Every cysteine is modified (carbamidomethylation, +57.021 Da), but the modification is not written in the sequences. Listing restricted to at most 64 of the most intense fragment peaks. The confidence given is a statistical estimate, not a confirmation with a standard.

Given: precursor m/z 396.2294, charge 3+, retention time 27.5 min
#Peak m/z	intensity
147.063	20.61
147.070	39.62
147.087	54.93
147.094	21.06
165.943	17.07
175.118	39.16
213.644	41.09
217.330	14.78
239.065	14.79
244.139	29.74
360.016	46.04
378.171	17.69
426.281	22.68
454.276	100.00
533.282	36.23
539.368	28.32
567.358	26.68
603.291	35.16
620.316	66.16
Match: SRPLISNMIR [99%]
Modified residues: none
Molecular formula: C50H91N17O14S
Calculated mass: 1185.6652 Da
Share of listed intensity explained: 53%
Protein: Chromosome-partitioning protein parB (parB, I7GC04)
Taxon: Mycolicibacterium smegmatis
Neutral mass: 1185.666 Da
Order not fixed by the main ion series: S1-R2, P3-L4, N7-I9
Fragment matches: b4+ at 454.276 | y5+ at 620.316 | y1+ at 175.118 | y4+ at 533.282 | y5-NH3+ at 603.291 | b2+ at 244.139 | b5+ at 567.358 | a4+ at 426.281

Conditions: Sample from Mycolicibacterium smegmatis. Experimental condition: material: cells; genotype: CarD-FLAG; treatment: anhydrotetracycline induction; dose: 1 ng/mL anhydrotetracycline; time: stationary phase (24 h); medium: Middlebrook 7H9 with 0.2% glycerol and 0.05% Tween 80; extract: anti-FLAG immunoprecipitation eluate. Protease used: trypsin. Instrument used: Orbitrap Fusion Lumos. Fragmentation used: HCD.